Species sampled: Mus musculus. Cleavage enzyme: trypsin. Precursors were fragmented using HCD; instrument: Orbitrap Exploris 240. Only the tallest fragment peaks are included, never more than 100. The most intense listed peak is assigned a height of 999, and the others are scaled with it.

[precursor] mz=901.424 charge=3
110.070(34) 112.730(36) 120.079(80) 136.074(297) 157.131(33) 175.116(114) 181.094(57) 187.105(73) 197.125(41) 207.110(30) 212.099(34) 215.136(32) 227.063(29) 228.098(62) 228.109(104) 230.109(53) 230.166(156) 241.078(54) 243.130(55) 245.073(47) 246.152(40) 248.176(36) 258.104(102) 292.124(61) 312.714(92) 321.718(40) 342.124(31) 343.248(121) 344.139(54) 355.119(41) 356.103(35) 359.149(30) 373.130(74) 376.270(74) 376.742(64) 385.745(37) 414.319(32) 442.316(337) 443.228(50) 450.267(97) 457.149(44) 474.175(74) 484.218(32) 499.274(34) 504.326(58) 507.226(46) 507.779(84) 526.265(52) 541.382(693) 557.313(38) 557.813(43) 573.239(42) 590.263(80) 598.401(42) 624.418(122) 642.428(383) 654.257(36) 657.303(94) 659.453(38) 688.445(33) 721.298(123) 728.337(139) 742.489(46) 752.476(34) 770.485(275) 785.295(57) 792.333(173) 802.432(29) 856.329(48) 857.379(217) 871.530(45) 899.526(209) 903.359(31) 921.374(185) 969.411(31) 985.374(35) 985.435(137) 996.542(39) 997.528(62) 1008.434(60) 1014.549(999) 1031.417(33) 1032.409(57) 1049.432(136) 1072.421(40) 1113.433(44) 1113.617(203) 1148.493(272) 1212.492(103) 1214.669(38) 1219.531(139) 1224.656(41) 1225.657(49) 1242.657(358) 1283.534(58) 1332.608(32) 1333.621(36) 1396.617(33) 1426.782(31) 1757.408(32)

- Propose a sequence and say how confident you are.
  1. [TMT6plex]-LVVTQEDVELAYQEAMM[Oxidation]NM[Oxidation]AR (prob. 0.90)
2. [TMT6plex]-LVVTQEDVELAYQEAM[Oxidation]MNM[Oxidation]AR (prob. 0.05)

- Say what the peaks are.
  m/z 136.074: imm. Y
m/z 175.116: y1
m/z 212.099: int. TQ-H2O
m/z 215.136: int. EL-CO
m/z 227.063: int. ED-H2O
m/z 230.109: int. TQ
m/z 230.166: tag ion
m/z 243.130: int. EL
m/z 245.073: int. ED
m/z 246.152: y2
m/z 258.104: int. QE
m/z 292.124: int. YQ
m/z 343.248: b1
m/z 344.139: int. EDV
m/z 355.119: int. QED-H2O
m/z 359.149: int. TQE
m/z 373.130: int. QED
m/z 414.319: a2
m/z 442.316: b2
m/z 443.228: y4-CH4SO
m/z 474.175: int. TQED
m/z 507.226: y4
m/z 541.382: b3
m/z 590.263: y5-CH4SO
m/z 624.418: b4-H2O
m/z 642.428: b4
m/z 654.257: y5
m/z 721.298: y18^3
m/z 742.489: a5
m/z 752.476: b5-H2O
m/z 770.485: b5
m/z 785.295: y6
m/z 792.333: y7-CH4SO
m/z 856.329: y7
m/z 871.530: a6
m/z 899.526: b6
m/z 921.374: y8-CH4SO
m/z 985.374: y8
m/z 996.542: b7-H2O
m/z 997.528: b7-NH3
m/z 1014.549: b7
m/z 1049.432: y9-CH4SO
m/z 1113.433: y9
m/z 1113.617: b8
m/z 1212.492: y10-CH4SO
m/z 1214.669: a9
m/z 1224.656: b9-H2O
m/z 1225.657: b9-H2O iso1
m/z 1242.657: b9
m/z 1283.534: y11-CH4SO
m/z 1396.617: y12-CH4SO
m/z 1426.782: b11